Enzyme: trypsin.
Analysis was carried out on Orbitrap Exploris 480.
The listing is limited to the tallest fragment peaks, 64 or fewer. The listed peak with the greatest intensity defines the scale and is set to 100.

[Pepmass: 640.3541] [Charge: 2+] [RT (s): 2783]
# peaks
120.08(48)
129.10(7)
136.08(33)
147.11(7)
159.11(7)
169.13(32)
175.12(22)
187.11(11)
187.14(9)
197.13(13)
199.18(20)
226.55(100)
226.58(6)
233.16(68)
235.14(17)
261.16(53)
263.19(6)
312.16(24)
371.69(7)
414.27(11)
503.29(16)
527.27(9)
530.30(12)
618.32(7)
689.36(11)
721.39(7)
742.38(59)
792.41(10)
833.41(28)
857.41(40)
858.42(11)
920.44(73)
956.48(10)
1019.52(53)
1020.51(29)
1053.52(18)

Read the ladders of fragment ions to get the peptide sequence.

The precursor has m/z 640.3541 and charge 2+, which gives a neutral mass of 1278.694 Da.

y series, C-terminal end first, starting from the mass of water plus a proton (19.018):
y1 175.12: +156.10 = R
y? 530.30: +355.18 = residues left unassigned
y? 742.38: +212.08 = possibly D + P (order not shown)
y? 857.41: +115.03 = D
y? 956.48: +99.07 = V
y? 1053.52: +97.04 = P
End of the y ladder to MH+: 226.18 = a gap consistent with L/I + L/I

Putting the steps together: <gap 226.18>PVD<gap 212.08><gap 355.18>R. This is not a full sequence.

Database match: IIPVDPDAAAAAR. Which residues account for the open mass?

226.18 = II (calculated 226.168)
212.08 = PD (calculated 212.080)
355.18 = AAAAA (calculated 355.186)
The peptide's calculated mass is 1278.693 Da.

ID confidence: very high
Ion assignments: 175.12 -> y1 | 199.18 -> a2 | 312.16 -> int. PVD | 371.69 -> y8++ | 527.27 -> y11++ | 530.30 -> y6 | 742.38 -> y8 | 857.41 -> y9 | 956.48 -> y10 | 1053.52 -> y11
Probably co-isolated: FLVSGSADNTLR/2 at m/z 640.34, with 261.16 -> b2 | 503.29 -> y4 | 618.32 -> y5 | 833.41 -> y8 | 920.44 -> y9